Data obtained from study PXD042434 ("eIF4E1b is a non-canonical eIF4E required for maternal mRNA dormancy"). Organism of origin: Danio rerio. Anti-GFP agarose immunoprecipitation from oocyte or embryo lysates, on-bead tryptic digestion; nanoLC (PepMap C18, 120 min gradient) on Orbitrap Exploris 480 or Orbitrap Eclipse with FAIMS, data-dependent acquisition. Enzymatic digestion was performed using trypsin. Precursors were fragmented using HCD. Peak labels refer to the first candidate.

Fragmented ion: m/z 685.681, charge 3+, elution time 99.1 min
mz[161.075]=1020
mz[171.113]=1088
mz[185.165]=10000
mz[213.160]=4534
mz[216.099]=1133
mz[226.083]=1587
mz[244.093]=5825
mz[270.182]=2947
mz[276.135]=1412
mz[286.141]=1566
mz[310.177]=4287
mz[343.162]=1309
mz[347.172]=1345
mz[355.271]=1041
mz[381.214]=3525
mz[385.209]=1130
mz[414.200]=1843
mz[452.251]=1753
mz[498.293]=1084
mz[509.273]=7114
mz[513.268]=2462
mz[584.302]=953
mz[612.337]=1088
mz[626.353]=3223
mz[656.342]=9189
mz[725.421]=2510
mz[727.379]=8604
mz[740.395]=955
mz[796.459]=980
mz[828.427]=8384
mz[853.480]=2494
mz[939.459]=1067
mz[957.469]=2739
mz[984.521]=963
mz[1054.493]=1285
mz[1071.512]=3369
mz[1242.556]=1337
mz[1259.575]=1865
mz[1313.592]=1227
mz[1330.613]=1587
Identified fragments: 171.113 (int GL); 185.165 (a(2)); 213.160 (b(2)); 216.099 (int DQ-CO); 244.093 (int DQ); 270.182 (b(3)); 276.135 (int AFG); 286.141 (int GLD); 310.177 (y(2)); 343.162 (int DQV); 347.172 (int AFGA); 381.214 (y(3)); 385.209 (int VGLD); 414.200 (int GLDQ); 452.251 (y(4)); 498.293 (b(5)); 509.273 (y(5)); 626.353 (b(6)); 656.342 (y(6)); 725.421 (b(7)); 727.379 (y(7)); 796.459 (b(8)); 828.427 (y(8)); 853.480 (b(9)); 939.459 (y(9)-H2O); 957.469 (y(9)); 984.521 (b(10)); 1054.493 (y(10)-NH3); 1071.512 (y(10)); 1242.556 (y(12)-NH3); 1259.575 (y(12)); 1313.592 (y(13)-NH3); 1330.613 (y(13))
Assignment: IVGLDQVAGMNETAFGAAYK
Reliability: 0.99
Runners-up: none
Intensity explained: 92% | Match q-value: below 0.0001 | Protein match: Myosin-10 isoform X1 (myh10, A0A8M3BA62) | Location: 666-685 | Protein's organism: Danio rerio | Neutral mass: 2054.021 Da | Residues whose order the peaks leave open: I1-V2, L4-D5, Y19-K20